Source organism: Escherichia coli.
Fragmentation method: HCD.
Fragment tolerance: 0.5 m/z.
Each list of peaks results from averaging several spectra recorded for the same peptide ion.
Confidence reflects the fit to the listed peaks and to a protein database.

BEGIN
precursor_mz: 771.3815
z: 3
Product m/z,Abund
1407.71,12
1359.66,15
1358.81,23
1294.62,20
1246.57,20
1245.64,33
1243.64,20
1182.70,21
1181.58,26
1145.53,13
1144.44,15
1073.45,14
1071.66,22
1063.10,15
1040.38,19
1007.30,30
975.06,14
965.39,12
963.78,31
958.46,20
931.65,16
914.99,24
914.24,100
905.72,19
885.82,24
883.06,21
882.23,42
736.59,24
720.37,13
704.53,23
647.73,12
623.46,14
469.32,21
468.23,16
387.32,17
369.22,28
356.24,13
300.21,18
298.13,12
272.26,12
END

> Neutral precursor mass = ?
Multiplying (m/z − 1.00728) by 3 gives a neutral mass of 2311.123 Da.

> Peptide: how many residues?
22 residues in total.

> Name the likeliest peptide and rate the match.
AVESVGGQLLITADHGNAEQM(+15.99)R - very high

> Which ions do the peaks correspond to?
y8 (958.46), y9 (1073.45), y10 (1144.44), y11 (1245.64), y11 2+ (623.46), y12 (1358.81), y13 2+ (736.59), y16 2+ (885.82), y17 2+ (914.24), y18 2+ (963.78), y19 2+ (1007.30), y20 2+ (1071.66), b3 (300.21), b4 (387.32), b4-H2O (369.22), a3 (272.26), y10 13C (1145.53), y11 13C (1246.57), y12 13C (1359.66)

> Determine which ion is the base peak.
m/z 914.24 is due to y17 2+, that is, the last 17 residues (GGQLLITADHGNAEQMR), charge 2+.

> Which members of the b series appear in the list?
b3 and b4.

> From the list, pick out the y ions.
y8, y9, y10, y11, y12, y13, y16, y17, y18, y19 and y20.

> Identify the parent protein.
2,3-bisphosphoglycerate-independent phosphoglycerate mutase (gpmI, P37689), residues 431 to 452.